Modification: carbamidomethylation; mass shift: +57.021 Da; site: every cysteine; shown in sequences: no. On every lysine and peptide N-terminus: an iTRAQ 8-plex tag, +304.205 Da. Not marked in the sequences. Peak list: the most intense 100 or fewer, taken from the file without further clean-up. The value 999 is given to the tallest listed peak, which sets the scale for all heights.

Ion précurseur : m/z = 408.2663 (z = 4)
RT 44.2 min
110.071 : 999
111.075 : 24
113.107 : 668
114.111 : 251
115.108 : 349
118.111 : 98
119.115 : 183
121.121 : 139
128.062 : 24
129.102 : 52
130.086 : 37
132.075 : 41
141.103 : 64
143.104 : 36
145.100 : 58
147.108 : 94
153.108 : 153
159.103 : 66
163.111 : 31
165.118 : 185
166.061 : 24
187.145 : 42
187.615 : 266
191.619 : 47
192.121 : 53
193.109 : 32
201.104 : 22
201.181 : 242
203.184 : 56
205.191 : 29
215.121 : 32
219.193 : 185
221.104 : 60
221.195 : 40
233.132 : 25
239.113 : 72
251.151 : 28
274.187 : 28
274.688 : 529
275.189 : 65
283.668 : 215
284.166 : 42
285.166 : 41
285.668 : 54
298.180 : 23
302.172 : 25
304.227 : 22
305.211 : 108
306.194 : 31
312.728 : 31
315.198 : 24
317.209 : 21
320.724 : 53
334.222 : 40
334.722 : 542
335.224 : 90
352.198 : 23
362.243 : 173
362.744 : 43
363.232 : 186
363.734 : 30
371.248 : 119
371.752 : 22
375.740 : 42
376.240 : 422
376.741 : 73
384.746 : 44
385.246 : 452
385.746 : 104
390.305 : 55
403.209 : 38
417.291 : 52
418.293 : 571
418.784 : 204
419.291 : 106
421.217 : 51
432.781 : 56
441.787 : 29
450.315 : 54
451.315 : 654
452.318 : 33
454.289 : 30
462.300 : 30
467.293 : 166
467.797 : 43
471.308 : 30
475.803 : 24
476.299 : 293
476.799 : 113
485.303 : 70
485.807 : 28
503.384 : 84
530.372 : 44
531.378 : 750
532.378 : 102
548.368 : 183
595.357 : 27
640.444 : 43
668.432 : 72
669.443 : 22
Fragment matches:
- 110.071: immonium H
- 531.378: b(2)
- 113.107: reporter ion
- 451.315: y(1)
- 418.293: b(1)
- 334.722: b(3)^2
- 274.688: y(2)^2
- 385.246: b(4)^2
- 376.240: b(4)-18^2
- 115.108: reporter ion
- 476.299: b(6)-18^2
- 114.111: reporter ion
- 119.115: reporter ion
- 548.368: y(2)
- 121.121: reporter ion
- 476.799: b(6)-18^2 13C
- 305.211: whole tag
- 385.746: b(4)^2 13C
- 532.378: b(2) 13C
- 118.111: reporter ion
- 335.224: b(3)^2 13C
- 503.384: a(2)
- 376.741: b(4)-18^2 13C
- 239.113: int. HT
- 668.432: b(3)
- 485.303: b(6)^2
- 275.189: y(2)^2 13C
- 221.104: int. HT-18
- 432.781: b(5)-18^2
- 640.444: a(3)
- 452.318: y(1) 13C
- 441.787: b(5)^2
- 485.807: b(6)^2 13C
- 251.151: int. IH
- 111.075: immonium H 13C
- 352.198: int. IHT
Peptide candidates:
- LIHTLSLPK, probability 0.99
Modified residues: only the fixed ones | Elemental formula: C62[13C]14H132N18[15N]2O18 | Calculated monoisotopic mass: 1629.0439 Da | Precursor error: -4.8 ppm | Intensity explained: 66% | Bond coverage: 8 of 8 | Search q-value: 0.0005 | Observed mass: 1629.036 Da | Order not fixed by the main ion series: none

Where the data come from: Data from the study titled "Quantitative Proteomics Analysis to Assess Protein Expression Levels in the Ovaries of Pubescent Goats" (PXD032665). The sample was prepared from Capra hircus. Proteolytic enzyme: trypsin. The data come from Q Exactive HF.